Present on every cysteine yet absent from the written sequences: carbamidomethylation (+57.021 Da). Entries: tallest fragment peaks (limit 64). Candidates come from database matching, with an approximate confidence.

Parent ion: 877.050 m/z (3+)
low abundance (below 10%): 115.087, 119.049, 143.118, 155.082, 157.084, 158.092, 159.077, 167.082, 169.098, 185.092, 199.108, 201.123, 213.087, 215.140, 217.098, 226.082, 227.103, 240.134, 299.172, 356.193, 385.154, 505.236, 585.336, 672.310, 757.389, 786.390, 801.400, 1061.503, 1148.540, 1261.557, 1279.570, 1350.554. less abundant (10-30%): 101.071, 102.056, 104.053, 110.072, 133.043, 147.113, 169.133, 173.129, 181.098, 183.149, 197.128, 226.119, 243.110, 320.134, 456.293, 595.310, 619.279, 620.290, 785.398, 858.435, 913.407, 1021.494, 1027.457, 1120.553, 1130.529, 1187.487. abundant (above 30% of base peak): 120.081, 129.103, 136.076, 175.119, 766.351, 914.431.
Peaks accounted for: 101.071 is immonium Q, 102.056 is immonium E, 104.053 is immonium M, 110.072 is immonium H, 120.081 is immonium F, 133.043 is immonium C(cam), 136.076 is immonium Y, 155.082 is a2, 158.092 is y1-NH3, 159.077 is internal-TG, 175.119 is y1, 181.098 is internal-PT-H2O, 199.108 is internal-PT, 320.134 is b3, 505.236 is y4, 595.310 is internal-PPTGLE, 619.279 is y5, 672.310 is b7, 766.351 is y6, 785.398 is b8, 913.407 is y7, 914.431 is b9, 1027.457 is y8, 1061.503 is b10, 1130.529 is b11-H2O, 1148.540 is b11, 1187.487 is y9, 1261.557 is b12-H2O, 1279.570 is b12, 1350.554 is y10
Best candidate: [Gln->pyro-Glu]-QAHPPTGLEFSMYCNFFNNSER (confident, 99%)
Modified residues: cyclisation to pyroglutamate on the N-terminus; Molecular formula: C116H161N31O36S2; Theoretical neutral mass: 2628.1162 Da; Matched intensity: 62%; Bond coverage: 14 of 21; From protein: Cleavage and polyadenylation specificity factor subunit 1 (CPSF1, Q10570); Protein's organism: Homo sapiens; Precursor neutral mass: 2628.128 Da

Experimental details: Origin (species): Homo sapiens. Recorded for this sample: material: peripheral blood mononuclear cells; treatment: inflammatory stimulation plus dexamethasone; extract: nuclear proteins; method: Q Exactive LC-MS/MS. For digestion, trypsin was used. Fragmentation = HCD.